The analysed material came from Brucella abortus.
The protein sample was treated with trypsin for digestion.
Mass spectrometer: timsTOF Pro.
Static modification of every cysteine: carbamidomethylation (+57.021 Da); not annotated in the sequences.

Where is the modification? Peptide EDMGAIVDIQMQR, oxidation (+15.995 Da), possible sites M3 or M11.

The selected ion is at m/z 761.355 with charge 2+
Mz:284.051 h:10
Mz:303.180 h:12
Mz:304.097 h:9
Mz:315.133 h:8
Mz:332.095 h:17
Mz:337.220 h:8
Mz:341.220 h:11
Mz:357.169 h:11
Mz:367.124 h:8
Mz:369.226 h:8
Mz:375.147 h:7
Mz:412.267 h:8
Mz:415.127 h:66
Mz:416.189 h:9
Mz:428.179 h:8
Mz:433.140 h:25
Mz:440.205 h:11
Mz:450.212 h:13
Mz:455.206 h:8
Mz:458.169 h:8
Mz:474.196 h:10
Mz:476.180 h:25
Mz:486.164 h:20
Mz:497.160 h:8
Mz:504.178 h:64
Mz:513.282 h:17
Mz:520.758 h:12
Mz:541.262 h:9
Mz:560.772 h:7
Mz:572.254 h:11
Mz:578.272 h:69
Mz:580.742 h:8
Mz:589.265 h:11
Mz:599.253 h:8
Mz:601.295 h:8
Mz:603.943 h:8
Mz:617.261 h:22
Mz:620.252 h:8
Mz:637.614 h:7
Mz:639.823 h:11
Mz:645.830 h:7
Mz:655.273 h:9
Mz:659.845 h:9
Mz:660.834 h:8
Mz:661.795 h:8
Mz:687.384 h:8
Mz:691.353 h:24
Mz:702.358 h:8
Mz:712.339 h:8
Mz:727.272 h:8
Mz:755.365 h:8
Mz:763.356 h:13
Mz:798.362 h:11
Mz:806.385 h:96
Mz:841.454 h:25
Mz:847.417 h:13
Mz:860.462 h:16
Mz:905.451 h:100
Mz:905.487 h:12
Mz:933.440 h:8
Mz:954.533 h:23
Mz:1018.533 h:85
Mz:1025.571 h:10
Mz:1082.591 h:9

M11 is the site: EDMGAIVDIQM(+15.99)QR. Evidence: y(6) at 806.385, y(7) at 905.451 and y(8) at 1018.533. Fits M11. Does not fit M3.

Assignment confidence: 99%
Matched peaks: y(2) (303.180); DMG internal (304.097); GAIV internal (341.220); b(4)-18 (415.127); b(4) (433.140); y(3) (450.212); a(5) (476.180); b(5)-18 (486.164); b(5) (504.178); y(4) (578.272); a(6) (589.265); b(6)-18 (599.253); b(6) (617.261); y(5) (691.353); y(6) (806.385); y(7)-64 (841.454); y(7) (905.451); y(8)-64 (954.533); y(8) (1018.533); y(9)-64 (1025.571); y(10)-64 (1082.591)